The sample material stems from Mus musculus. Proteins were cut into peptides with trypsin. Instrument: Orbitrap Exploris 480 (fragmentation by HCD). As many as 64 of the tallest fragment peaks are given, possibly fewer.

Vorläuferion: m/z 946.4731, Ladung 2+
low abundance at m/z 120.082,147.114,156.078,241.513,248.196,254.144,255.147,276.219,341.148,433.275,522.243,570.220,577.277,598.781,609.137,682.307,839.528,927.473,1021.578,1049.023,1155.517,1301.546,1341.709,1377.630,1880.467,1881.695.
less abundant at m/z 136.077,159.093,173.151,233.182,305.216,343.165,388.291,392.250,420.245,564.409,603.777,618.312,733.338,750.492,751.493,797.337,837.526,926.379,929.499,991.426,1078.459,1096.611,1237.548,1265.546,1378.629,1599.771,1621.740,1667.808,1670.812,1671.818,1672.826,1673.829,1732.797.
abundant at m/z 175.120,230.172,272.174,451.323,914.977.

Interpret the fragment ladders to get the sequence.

From precursor m/z 946.4731 and charge 2+, the neutral mass comes to 1890.932 Da.

y ladder, read from the C-terminal end, beginning with water plus a proton (19.018):
y1 451.323: +432.305 = K(+304.21)
y2 564.409: +113.086 = L/I
y3 750.492: +186.083 = W
y4 837.526: +87.034 = S
End of the y ladder to MH+: 1054.41 = an unresolved gap

b ladder, starting at 1.007 for a proton, read from the N-terminus:
b1 420.245: +419.238 = D with the terminal +304.21
b3 682.307: +262.062 = a gap that could be D + M(+15.99), or M + M
b4 797.337: +115.030 = D
b5 926.379: +129.042 = E

Between the cleavages of b 926.379 and y 837.526, by the precursor mass: 129.04 = E

Together the steps give (tmtpro)-D[gap 262.062]DEESWLK(tmtpro), with each open stretch written as its mass. Leu and Ile weigh the same, so both are written L.

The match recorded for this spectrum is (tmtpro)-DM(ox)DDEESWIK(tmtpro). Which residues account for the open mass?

M(ox)D accounts for the 262.062 gap (calc. 262.062).
Whole peptide: calculated 1890.917 Da, measured 1890.932.

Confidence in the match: near certain, 99%
Fragment matches: immonium W (159.093), whole tag (305.216), a1 (392.250), b1 (420.245), y1 (451.323), y2 (564.409), b3-CH4SO (618.312), b3 (682.307), b4-CH4SO (733.338), y3 (750.492), b4 (797.337), y4 (837.526), b5 (926.379), b6-CH4SO (991.426), b7-CH4SO (1078.459), b9-CH4SO (1377.630)